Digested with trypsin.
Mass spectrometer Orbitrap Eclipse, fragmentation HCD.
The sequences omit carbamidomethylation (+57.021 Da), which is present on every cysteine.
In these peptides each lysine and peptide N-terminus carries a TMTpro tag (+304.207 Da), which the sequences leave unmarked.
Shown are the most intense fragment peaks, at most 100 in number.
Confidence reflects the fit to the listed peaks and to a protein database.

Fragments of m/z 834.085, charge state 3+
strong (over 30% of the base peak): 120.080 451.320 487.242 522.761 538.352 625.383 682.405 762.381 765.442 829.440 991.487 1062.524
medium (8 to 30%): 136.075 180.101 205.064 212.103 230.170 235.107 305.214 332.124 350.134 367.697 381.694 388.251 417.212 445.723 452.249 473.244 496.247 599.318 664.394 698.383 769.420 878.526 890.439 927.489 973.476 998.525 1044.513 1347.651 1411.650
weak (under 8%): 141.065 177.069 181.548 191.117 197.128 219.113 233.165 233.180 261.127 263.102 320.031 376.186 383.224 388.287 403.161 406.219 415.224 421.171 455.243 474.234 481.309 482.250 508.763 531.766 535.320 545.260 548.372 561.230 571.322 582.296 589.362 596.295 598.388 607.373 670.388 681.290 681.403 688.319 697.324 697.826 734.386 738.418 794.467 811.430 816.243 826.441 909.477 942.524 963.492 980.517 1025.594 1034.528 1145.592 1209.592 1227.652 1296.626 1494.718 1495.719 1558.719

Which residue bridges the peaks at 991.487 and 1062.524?
The gap amounts to 71.037; the matching residue is alanine (A) at residue mass 71.037.

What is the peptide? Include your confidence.
M(ox)FYAGTAFSDFLM(ox)GSSK (confidence 99%)

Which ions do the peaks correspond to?
y4	682.405
immonium F	120.080
y2	538.352
y1	451.320
y5-CH4SO	765.442
b7	1062.524
b3	762.381
y5	829.440
y3	625.383
b6	991.487
b2	599.318
b5	890.439
b10	1411.650
b1	452.249
int. FSD	350.134
b6-H2O	973.476
y6-CH4SO	878.526
b4-CH4SO	769.420
immonium Y	136.075
int. M(ox)G	205.064
b10-CH4SO	1347.651
b3-CH4SO	698.383
tag ion	305.214
int. FSD-H2O	332.124
b7-H2O	1044.513
b7-CH4SO	998.525
b6-CH4SO	927.489
int. YA	235.107
y4-H2O	664.394
b8	1209.592
y6	942.524
b5-CH4SO	826.441
b8-CH4SO	1145.592
y5-CH4SO++	383.224
int. AF	219.113
a3	734.386
int. AF-CO	191.117
b2-CH4SO	535.320
int. LM(ox)	261.127
y5++	415.224
int. AFSD	421.171
int. DF	263.102
y5-H2O	811.430
y5-H2O++	406.219
y3-H2O	607.373
a2	571.322
y9-CH4SO	1227.652
b11-CH4SO isotope	1495.719
int. DFL	376.186
y7-CH4SO	1025.594
b11	1558.719
a6	963.492
a7	1034.528
int. M(ox)G-CO	177.069
b11-CH4SO	1494.718
b9	1296.626

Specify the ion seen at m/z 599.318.
Peak at m/z 599.318, assigned b2: the first 2 residues (MF), charge 1+.

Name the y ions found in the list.
y1, y2, y3, y4, y5 and y6.

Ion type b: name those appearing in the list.
b1, b2, b3, b5, b6, b7, b8, b9, b10 and b11.

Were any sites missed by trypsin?
None.